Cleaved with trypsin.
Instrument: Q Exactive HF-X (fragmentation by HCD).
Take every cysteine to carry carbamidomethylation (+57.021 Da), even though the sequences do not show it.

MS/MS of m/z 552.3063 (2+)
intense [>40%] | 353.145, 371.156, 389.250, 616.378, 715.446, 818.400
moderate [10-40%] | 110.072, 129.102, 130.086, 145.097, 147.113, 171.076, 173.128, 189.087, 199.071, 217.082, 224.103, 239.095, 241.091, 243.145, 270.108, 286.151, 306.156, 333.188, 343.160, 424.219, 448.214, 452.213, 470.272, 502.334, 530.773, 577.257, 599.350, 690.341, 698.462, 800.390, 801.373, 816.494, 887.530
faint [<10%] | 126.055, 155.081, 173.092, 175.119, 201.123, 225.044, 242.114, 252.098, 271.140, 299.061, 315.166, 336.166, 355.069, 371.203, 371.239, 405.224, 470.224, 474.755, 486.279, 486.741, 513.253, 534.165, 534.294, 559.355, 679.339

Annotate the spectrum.
147.11 y1, 389.25 y2, 502.33 y3, 616.38 y4, 715.45 y5, 816.49 y6, 887.53 y7, 217.08 b2, 129.10 y1-H2O, 130.09 y1-NH3, 371.24 y2-H2O, 599.35 y4-NH3, 199.07 b2-H2O, 270.11 b3-H2O, 371.16 b4-H2O, 470.22 b5-H2O, 189.09 a2, 315.17 internal TVN, 470.27 internal NLK(+114.04)

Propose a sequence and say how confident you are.
1) ESATVNLK(+114.04)K 99%

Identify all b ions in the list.
b2.

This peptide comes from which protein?
Protein phosphatase 2A regulatory subunit A and related proteins (A0A0F7SH63), residues 452 to 460.

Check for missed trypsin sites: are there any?
There are none.

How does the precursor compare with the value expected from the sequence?
Expected m/z 552.3064; deviation -0.2 ppm.